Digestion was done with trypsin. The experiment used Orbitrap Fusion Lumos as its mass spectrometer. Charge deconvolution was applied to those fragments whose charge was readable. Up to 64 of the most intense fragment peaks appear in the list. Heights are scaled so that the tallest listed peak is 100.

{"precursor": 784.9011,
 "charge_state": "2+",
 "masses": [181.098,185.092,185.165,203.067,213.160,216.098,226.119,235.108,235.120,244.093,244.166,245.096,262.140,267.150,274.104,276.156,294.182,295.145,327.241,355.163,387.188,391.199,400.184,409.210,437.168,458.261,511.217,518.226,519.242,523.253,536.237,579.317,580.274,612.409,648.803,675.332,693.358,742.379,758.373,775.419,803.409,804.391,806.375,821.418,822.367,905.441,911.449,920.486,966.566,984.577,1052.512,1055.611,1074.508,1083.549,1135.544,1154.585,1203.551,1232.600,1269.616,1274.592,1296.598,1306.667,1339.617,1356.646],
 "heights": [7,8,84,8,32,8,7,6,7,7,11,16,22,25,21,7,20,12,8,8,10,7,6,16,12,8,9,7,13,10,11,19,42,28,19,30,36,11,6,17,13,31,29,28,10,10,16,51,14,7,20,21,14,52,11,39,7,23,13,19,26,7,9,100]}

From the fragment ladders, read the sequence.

The precursor at m/z 784.9011, charge 2+, has a neutral mass of 1567.788 Da.

Start at 19.018 (water plus a proton) and follow the y series from the C-terminus:
y2 294.182: +275.164 = a gap that could be F + K
y3 409.210: +115.028 = D
y4 523.253: +114.043 = N
y5 580.274: +57.021 = G
y6 693.358: +113.084 = L/I
y7 821.418: +128.060 = Q
y8 920.486: +99.068 = V
y9 1083.549: +163.063 = Y
y10 1154.585: +71.036 = A
y11 1269.616: +115.031 = D
y12 1356.646: +87.030 = S
Remaining mass between the last y ion and MH+: 212.15 = a gap that could be L/I + V

Putting the steps together: <gap 212.15>SDAYVQLGND<gap 275.164>. This is not a full sequence. Each L may be isoleucine.

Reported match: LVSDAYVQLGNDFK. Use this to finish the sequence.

212.15 Da is LV, whose residues add up to 212.152.
275.164 Da is FK, whose residues add up to 275.163.
Total: 1567.788 Da calculated, 1567.788 Da from the precursor.

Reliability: 0.99
Assigned peaks:
294.18 y2
409.21 y3
523.25 y4
580.27 y5
693.36 y6
821.42 y7
920.49 y8
1083.55 y9
1154.59 y10
1269.62 y11
1356.65 y12
213.16 b2
391.20 y3-H2O
803.41 y7-H2O
804.39 y7-NH3
1339.62 y12-NH3
185.17 a2
203.07 internal SD
235.11 internal AY
274.10 internal SDA
400.18 internal LGND
437.17 internal SDAY